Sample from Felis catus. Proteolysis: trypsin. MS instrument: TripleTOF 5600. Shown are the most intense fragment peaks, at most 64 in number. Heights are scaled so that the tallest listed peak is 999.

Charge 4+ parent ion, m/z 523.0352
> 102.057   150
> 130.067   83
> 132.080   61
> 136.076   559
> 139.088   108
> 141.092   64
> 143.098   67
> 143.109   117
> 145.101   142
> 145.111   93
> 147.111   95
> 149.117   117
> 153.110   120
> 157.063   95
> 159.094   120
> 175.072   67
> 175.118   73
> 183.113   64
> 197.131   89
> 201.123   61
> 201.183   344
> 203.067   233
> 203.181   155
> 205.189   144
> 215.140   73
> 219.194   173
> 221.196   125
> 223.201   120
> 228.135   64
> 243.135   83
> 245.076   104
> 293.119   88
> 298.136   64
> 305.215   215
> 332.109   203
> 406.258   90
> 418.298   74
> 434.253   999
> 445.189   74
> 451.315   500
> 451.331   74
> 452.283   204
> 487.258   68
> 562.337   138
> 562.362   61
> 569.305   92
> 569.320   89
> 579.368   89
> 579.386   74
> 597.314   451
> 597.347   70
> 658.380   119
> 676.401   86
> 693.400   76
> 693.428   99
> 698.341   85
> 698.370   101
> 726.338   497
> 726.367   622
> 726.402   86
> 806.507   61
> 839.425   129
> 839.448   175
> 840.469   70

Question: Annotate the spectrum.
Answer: 451.315 (y1), 579.368 (y2), 693.428 (y3), 806.507 (y4), 569.305 (y7(2+)), 434.253 (b1), 597.314 (b2), 726.367 (b3), 839.448 (b4), 676.401 (y3-NH3), 406.258 (a1), 569.320 (a2), 698.370 (a3), 175.072 (int(SD-CO)), 183.113 (int(LS-H2O)), 201.123 (int(LS)), 203.067 (int(SD)), 215.140 (int(EL-CO)), 228.135 (int(LN)), 243.135 (int(EL)), 245.076 (int(DE)), 332.109 (int(SDE)), 445.189 (int(LSDE)), 136.076 (immonium Y), 305.215 (cleaved tag)

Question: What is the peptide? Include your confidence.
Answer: [+304.2054]-EYELLSDELNQK[+304.2054]
Reliability: 0.99
Alternative assignments: none found

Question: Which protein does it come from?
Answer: Kinesin-like protein (KIF5B, A0ABI7ZCH8), residues 515 to 526.